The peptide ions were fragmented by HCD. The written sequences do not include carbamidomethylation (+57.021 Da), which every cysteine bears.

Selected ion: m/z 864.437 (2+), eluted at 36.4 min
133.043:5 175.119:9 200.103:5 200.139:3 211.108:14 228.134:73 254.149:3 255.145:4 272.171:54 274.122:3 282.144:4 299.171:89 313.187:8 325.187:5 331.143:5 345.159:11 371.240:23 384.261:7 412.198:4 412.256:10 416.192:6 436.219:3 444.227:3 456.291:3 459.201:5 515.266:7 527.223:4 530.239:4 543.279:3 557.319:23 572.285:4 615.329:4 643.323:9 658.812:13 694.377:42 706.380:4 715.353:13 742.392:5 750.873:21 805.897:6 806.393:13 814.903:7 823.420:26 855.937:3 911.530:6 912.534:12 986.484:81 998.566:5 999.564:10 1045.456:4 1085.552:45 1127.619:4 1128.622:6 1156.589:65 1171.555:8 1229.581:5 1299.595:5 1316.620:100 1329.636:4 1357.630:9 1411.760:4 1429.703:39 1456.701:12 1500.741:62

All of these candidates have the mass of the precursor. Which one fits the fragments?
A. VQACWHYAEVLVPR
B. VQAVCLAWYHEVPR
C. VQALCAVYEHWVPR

(C)

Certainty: 0.99
Matched peaks:
175.119 → y1+
272.171 → y2+
371.240 → y3+
557.319 → y4+
694.377 → y5+
823.420 → y6+
986.484 → y7+
1085.552 → y8+
543.279 → y8++
1156.589 → y9+
1316.620 → y10+
658.812 → y10++
1429.703 → y11+
715.353 → y11++
1500.741 → y12+
750.873 → y12++
814.903 → y13++
228.134 → b2+
299.171 → b3+
412.256 → b4+
572.285 → b5+
643.323 → b6+
742.392 → b7+
1171.555 → b10+
1357.630 → b11+
1456.701 → b12+
255.145 → y2-NH3+
806.393 → y6-NH3+
1299.595 → y10-NH3+
805.897 → y13-H2O++
211.108 → b2-NH3+
282.144 → b3-NH3+
200.139 → a2+
384.261 → a4+
615.329 → a6+
1329.636 → a11+
200.103 → int. QA
274.122 → int. LC
313.187 → int. QAL
331.143 → int. CAV
345.159 → int. ALC
444.227 → int. LCAV
133.043 → immonium C(cam)